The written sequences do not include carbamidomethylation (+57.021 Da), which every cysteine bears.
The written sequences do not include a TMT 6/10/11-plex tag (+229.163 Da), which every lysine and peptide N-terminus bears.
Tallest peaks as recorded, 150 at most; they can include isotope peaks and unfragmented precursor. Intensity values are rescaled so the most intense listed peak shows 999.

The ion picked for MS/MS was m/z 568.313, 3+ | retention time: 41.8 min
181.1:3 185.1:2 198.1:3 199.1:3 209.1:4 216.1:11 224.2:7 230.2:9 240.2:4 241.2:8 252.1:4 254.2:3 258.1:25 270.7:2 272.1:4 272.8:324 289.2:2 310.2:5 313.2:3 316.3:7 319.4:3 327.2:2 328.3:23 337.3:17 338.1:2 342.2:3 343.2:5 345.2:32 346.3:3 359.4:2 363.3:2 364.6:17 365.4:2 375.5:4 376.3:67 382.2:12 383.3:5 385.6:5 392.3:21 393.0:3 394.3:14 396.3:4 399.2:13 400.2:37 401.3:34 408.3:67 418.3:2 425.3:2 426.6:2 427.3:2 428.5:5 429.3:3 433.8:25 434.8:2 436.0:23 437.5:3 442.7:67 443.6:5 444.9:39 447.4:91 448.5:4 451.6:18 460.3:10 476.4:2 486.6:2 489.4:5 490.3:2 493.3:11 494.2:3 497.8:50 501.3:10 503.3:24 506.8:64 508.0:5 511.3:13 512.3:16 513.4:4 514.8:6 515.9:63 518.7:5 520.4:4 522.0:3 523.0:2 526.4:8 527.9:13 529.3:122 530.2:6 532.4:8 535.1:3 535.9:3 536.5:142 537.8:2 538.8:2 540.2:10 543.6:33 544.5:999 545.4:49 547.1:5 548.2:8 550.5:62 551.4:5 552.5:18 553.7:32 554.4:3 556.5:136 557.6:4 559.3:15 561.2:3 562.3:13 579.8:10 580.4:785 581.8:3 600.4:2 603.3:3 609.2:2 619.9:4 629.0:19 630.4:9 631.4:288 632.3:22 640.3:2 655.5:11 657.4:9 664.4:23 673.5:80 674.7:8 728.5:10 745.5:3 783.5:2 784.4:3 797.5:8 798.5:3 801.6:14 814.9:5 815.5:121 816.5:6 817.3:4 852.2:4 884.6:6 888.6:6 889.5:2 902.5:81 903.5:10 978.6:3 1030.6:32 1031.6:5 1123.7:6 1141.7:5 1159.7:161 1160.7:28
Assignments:
544.5  y3+
580.4  b8++
272.8  y3++
631.4  b3+
1159.7  b8+
815.5  b5+
447.4  y2+
902.5  b6+
673.5  y4+
408.3  b5++
376.3  y1+
506.8  b7-H2O++
515.9  b7++
545.4  y3+ isotope
444.9  y6++
1030.6  b7+
1160.7  b8+ isotope
503.3  b2+
664.4  b10++
436.0  y6-H2O++
632.3  b3+ isotope
392.3  y5-H2O++
903.5  b6+ isotope
674.7  y4+ isotope
816.5  b5+ isotope
1031.6  b7+ isotope
448.5  y2+ isotope
Sequence: LCQPSSQEPAK
Certainty: secure, 99%
Modifications: only the fixed ones
Calculated mass: 1701.9126 Da
Matched intensity: 70%
Cleavages seen: 8 of 10
Protein: Nucleolar pre-ribosomal-associated protein 1 (URB1, O60287)
Order not fixed by the main ion series: L1-C2, P4-S5

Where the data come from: Sample organism: Homo sapiens. Sample conditions: run type: fraction series; strain: Jurkat; material: cells; health: T-cell acute lymphoblastic leukemia cell line; time: 4 hours; tmt channels: vehicle (DMSO) x3, ALV1 1 µM, ALV2 1 µM; fraction: 20. Peptides were produced with trypsin as the protease. Recorded with CID fragmentation (instrument: Orbitrap Fusion Lumos). MS2 resolution: low (0.5 m/z tolerance).